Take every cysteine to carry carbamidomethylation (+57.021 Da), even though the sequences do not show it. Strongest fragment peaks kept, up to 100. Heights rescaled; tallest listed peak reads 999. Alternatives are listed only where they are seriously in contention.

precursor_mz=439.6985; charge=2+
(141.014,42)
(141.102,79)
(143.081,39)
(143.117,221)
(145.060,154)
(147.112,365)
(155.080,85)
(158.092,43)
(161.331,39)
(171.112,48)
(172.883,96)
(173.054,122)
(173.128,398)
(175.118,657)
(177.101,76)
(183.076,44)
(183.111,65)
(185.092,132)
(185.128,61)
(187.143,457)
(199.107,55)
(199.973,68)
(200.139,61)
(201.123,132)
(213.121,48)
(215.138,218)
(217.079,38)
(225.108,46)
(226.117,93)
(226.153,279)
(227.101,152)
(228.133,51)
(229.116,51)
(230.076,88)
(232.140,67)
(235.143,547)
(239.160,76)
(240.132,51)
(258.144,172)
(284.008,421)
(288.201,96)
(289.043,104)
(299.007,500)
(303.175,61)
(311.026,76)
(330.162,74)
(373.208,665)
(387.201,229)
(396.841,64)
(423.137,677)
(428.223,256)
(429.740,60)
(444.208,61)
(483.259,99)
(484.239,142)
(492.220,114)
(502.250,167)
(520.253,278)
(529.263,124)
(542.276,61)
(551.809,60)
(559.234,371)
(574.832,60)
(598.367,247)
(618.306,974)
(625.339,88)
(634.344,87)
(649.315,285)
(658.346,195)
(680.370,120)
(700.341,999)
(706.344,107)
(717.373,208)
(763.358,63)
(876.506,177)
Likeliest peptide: DGGFEPEK (confidence 0.99)
Formula: C38H55N9O15
Source protein: Rho guanine nucleotide exchange factor 17 (ARHGEF17, Q96PE2)
Position in protein: 448-455
Protein's organism: Homo sapiens
Fragment annotation: 147.11 y1 +K; 373.21 y3 +PE; 502.25 y4 +E; 649.32 y5 +F; 706.34 y6 +G; 763.36 y7 +G; 173.05 b2 +DG; 230.08 b3 +G; 258.14 y2-H2O; 484.24 y4-H2O; 145.06 a2

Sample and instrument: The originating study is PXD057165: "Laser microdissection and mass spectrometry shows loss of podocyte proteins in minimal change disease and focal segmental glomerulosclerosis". Sample from Homo sapiens. Recorded for this sample: material: kidney glomeruli (laser-microdissected, FFPE biopsy); clinical group: control (time zero kidney transplant). The proteins underwent trypsin digestion. Spectra from Q Exactive.